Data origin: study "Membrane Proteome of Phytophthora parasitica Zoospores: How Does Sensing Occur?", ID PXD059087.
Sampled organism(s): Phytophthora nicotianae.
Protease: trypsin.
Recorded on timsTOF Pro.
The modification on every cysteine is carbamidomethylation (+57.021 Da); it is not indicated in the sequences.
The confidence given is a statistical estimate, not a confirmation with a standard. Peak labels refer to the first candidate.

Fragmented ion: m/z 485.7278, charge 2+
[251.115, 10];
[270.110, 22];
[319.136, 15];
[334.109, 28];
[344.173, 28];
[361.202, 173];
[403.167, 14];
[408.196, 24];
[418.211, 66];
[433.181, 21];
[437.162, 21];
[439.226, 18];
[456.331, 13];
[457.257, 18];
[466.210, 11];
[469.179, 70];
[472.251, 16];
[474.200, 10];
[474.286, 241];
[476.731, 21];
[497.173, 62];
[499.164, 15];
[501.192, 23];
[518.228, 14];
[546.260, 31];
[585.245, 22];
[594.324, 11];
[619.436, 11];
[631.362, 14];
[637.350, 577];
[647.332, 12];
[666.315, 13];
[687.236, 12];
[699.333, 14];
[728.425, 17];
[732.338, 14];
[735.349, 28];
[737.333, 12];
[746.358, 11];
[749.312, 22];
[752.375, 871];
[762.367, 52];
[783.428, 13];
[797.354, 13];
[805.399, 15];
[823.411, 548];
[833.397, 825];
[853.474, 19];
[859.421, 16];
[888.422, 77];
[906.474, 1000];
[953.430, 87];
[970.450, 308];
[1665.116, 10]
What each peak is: 361.20 -> y2 | 474.29 -> y3 | 637.35 -> y4 | 752.38 -> y5 | 823.41 -> y6 | 334.11 -> b3 | 497.17 -> b4 | 344.17 -> y2-NH3 | 457.26 -> y3-NH3 | 735.35 -> y5-NH3 | 805.40 -> y6-H2O | 270.11 -> b3-CH4SO | 546.26 -> b5-CH4SO | 732.34 -> b6-CH4SO | 469.18 -> a4 | 970.45 -> parent
Proposed peptide: M[Oxidation]ADYIWR
Confidence: firm, 99%
Mods: oxidation on M1
Elemental formula: C44H63N11O12S
Calculated mass: 969.4378 Da
Backbone bonds with an ion: 5 of 6
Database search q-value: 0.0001
Precursor neutral mass: 969.441 Da
Stretches of unproven order: W6-R7